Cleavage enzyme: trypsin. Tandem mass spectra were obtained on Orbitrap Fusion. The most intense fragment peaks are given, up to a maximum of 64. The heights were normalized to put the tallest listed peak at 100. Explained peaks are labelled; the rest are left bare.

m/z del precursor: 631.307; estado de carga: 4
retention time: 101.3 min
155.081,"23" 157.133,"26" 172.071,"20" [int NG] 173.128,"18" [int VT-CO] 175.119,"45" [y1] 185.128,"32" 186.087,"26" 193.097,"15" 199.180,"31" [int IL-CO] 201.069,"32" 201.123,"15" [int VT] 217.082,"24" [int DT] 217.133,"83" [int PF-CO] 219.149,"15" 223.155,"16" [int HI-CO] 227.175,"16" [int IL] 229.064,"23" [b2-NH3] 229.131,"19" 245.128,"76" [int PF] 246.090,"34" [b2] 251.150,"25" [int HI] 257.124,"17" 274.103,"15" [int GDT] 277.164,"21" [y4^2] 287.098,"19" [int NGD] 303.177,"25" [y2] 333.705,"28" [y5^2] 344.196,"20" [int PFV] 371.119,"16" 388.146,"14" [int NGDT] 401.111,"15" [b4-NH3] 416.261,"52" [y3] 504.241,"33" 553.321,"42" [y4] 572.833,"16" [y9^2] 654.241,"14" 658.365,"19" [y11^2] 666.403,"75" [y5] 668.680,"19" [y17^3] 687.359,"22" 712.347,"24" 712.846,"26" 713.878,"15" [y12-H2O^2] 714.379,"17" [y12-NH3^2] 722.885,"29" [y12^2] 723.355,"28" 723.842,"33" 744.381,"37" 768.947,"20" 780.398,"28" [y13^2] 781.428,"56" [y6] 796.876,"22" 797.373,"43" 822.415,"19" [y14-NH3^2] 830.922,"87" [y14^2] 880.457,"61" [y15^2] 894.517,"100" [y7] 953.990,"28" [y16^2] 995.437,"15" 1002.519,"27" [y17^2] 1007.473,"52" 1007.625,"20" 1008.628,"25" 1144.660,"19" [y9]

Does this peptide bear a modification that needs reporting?
No, none to report.

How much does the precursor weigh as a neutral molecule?
That works out to 2521.199 Da: (m/z − 1.00728) × 4.

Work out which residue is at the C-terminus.
R, arginine.

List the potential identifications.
{"MNGDTPFVTDEGNHILDLHLQR": "99%"}

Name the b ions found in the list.
b2.

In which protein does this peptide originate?
Ribose-5-phosphate isomerase A (rpiA, Q5LTT5, Ruegeria pomeroyi), residues 173 to 194.

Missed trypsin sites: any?
No missed cleavages.

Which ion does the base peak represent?
That peak, m/z 894.517, is y7: the last 7 residues (LDLHLQR), charge 1+.